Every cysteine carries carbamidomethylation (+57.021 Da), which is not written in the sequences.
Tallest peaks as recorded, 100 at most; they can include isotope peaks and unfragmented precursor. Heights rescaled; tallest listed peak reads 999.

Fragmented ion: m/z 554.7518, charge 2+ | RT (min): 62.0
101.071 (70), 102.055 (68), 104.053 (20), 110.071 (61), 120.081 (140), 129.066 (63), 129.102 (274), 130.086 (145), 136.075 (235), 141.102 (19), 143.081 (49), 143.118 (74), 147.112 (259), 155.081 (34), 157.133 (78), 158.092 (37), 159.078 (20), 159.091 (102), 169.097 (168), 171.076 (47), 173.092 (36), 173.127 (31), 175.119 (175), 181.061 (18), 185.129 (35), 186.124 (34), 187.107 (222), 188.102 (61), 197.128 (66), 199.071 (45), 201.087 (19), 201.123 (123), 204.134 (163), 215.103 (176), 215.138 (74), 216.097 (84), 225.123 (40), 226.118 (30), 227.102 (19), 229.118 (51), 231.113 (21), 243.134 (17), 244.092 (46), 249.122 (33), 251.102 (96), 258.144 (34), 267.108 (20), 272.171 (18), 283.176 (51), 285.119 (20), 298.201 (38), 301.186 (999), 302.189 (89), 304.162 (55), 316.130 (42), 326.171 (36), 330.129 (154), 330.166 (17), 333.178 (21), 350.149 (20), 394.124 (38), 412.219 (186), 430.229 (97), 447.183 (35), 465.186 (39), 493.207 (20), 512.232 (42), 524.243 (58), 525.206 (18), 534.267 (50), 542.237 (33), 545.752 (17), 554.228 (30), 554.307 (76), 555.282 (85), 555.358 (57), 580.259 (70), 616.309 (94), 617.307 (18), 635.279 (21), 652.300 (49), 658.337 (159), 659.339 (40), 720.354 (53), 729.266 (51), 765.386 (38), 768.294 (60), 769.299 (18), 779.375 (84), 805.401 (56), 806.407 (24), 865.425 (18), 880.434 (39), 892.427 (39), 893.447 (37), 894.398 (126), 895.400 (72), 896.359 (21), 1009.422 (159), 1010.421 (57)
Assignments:
147.11 → y1 +K
204.13 → y2 +G
301.19 → y3 +P
430.23 → y4 +E
616.31 → y5 +W
779.38 → y6 +Y
894.40 → y7 +D
1009.42 → y8 +D
215.10 → b2 +VD
330.13 → b3 +D
129.10 → y1-H2O
130.09 → y1-NH3
186.12 → y2-H2O
283.18 → y3-H2O
412.22 → y4-H2O
187.11 → a2
155.08 → int(PG)
227.10 → int(EP)
316.13 → int(WE)
350.15 → int(YW)
394.12 → int(DDY)
102.06 → imm. E
136.08 → imm. Y
159.09 → imm. W
302.19 → y3 M+1
617.31 → y5 M+1
895.40 → y7 M+1
1010.42 → y8 M+1
Candidates, best first: {"VDDYWEPGK": "near certain"}
Modified residues: none; Formula: C51H69N11O17; Calculated monoisotopic mass: 1107.4873 Da; Cleavages seen: 8 of 8; Protein match: Dynein axonemal heavy chain 1 (DNAH1, Q9P2D7); Position in protein: 2975-2983; Taxon: Homo sapiens; Neutral mass: 1107.489 Da; Residues whose order the peaks leave open: none

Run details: Source organism: Homo sapiens. Sample conditions: material: ejaculated spermatozoa. The digestion used trypsin. Fragment ions were generated by HCD.